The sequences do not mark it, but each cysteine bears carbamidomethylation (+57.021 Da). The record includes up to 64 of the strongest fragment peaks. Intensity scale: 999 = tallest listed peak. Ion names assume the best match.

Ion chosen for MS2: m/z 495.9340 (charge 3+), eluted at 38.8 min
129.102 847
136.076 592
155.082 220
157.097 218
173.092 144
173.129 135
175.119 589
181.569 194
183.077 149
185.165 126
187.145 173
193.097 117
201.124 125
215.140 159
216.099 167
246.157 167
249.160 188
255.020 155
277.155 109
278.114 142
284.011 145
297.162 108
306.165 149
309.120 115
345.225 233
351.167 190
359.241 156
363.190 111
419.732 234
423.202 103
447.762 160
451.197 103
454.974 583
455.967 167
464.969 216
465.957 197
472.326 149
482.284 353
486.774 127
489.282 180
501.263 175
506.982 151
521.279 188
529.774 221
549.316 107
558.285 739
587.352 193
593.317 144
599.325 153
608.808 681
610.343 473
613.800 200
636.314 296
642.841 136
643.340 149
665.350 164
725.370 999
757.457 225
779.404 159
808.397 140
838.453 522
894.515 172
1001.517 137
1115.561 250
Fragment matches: {"129.102": "a2", "136.076": "Imm-Y", "157.097": "b2", "175.119": "y1", "187.145": "int LT-CO", "215.140": "int LT", "216.099": "int TGG", "249.160": "int YL-CO", "277.155": "int YL", "278.114": "int GGY", "297.162": "y4-NH3²⁺", "345.225": "y2", "363.190": "y5²⁺", "419.732": "y6²⁺", "482.284": "y3", "501.263": "y7²⁺", "529.774": "y8²⁺", "558.285": "y9²⁺", "593.317": "y4-NH3", "608.808": "y10²⁺", "610.343": "y4", "665.350": "y11²⁺", "725.370": "y5", "838.453": "y6", "1001.517": "y7", "1115.561": "y9"}
Candidate peptides:
  GVLTGGYLDQHK(+42.01)R [99%]
Modifications: acetylation on K12 | Formula: C65H104N20O20 | Monoisotopic mass: 1484.7736 Da | Mass error: +4.4 ppm | Intensity explained: 57% | Bond coverage: 11 of 12 | Source protein: Structural maintenance of chromosomes protein 3 (SMC3, P47037) | Location: 670-682 | Taxon: Saccharomyces cerevisiae | Order taken from the database: G1-V2

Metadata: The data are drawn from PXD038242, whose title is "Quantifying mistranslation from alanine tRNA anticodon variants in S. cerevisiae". The biological source of the sample is Saccharomyces cerevisiae. Conditions of this sample: material: cells; medium: medium lacking leucine and uracil. Digestion of the proteins employed trypsin. Note that the data were acquired on Orbitrap Eclipse with HCD fragmentation.